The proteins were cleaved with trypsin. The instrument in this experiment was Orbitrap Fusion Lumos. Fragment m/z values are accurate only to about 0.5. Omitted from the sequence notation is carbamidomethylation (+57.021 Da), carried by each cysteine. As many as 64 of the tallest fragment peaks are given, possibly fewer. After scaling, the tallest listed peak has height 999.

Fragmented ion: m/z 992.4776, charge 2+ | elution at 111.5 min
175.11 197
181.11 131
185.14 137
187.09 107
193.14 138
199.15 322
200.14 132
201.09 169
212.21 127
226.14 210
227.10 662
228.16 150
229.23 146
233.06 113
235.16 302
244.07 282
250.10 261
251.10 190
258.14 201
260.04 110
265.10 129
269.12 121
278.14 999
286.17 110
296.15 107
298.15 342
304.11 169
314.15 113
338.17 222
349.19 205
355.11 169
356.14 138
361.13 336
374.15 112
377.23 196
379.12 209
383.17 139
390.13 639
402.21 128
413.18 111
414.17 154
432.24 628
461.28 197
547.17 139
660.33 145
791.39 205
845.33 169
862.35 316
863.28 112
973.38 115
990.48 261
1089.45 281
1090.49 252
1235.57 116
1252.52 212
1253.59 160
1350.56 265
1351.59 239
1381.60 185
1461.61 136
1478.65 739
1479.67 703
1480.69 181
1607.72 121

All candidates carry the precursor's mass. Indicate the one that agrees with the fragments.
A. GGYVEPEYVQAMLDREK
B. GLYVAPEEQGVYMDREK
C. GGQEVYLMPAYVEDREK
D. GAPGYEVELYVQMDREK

A, sequence GGYVEPEYVQAMLDREK. Totals of matched b and y ions: 13 for A, 3 for B, 3 for C and 3 for D.

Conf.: high
Fragment assignments: 250.10 [a(3)], 258.14 [y(2)-H2O], 260.04 [b(3)-H2O], 278.14 [b(3)], 349.19 [a(4)], 377.23 [b(4)], 414.17 [y(3)-H2O], 432.24 [y(3)], 547.17 [y(4)], 660.33 [y(5)], 791.39 [y(6)], 845.33 [y(7)-NH3], 862.35 [y(7)], 863.28 [y(7)+i], 990.48 [y(8)], 1089.45 [y(9)], 1235.57 [y(10)-NH3], 1252.52 [y(10)], 1253.59 [y(10)+i], 1381.60 [y(11)], 1461.61 [y(12)-NH3], 1478.65 [y(12)], 1479.67 [y(12)+i], 1607.72 [y(13)]